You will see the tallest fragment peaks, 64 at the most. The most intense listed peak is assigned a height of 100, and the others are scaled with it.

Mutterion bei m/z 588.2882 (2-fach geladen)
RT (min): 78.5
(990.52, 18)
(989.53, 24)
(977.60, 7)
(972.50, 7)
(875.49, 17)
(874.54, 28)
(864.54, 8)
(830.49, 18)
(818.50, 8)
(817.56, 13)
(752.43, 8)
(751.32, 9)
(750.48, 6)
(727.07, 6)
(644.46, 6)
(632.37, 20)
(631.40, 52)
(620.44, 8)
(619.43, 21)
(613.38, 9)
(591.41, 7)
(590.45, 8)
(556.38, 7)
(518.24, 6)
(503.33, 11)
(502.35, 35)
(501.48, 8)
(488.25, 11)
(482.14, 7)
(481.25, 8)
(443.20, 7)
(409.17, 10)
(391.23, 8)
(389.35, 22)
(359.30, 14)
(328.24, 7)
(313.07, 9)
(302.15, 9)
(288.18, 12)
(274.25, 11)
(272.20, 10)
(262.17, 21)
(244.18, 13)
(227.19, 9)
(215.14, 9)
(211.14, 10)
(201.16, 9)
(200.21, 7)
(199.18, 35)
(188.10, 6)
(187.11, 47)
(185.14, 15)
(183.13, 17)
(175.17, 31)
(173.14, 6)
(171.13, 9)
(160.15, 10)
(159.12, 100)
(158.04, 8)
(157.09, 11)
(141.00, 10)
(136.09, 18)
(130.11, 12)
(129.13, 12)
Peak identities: 175.17 -> y1 | 288.18 -> y2 | 389.35 -> y3 | 502.35 -> y4 | 631.40 -> y5 | 817.56 -> y6 | 874.54 -> y7 | 989.53 -> y8 | 187.11 -> b2 | 302.15 -> b3 | 359.30 -> b4 | 157.09 -> y1-H2O | 613.38 -> y5-H2O | 972.50 -> y8-NH3 | 274.25 -> a3 | 503.33 -> y4 iso1 | 632.37 -> y5 iso1 | 818.50 -> y6 iso1 | 875.49 -> y7 iso1 | 990.52 -> y8 iso1
Call: DADGWELTLR
Estimated confidence: confident, 99%
Modified residues: none
Formula: C51H78N14O18
Monoisotopic mass: 1174.5619 Da
Mass error: -0.0 ppm
Bonds covered: 8 of 9
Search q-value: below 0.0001
Protein match: MaoC-like dehydratase (MSMEI_0364, I7F5F7)
Protein's organism: Mycolicibacterium smegmatis
Measured neutral mass: 1174.562 Da
Residues the ladder does not order: D1-A2

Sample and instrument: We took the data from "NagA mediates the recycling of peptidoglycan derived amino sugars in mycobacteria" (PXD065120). Species of origin: Mycolicibacterium smegmatis. The sample: material: whole cells; medium: Middlebrook 7H9; time: mid-exponential phase (OD600 0.8); genotype: wild type. enzyme=trypsin. The data come from Orbitrap Fusion. Fragment tolerance: 0.5 m/z.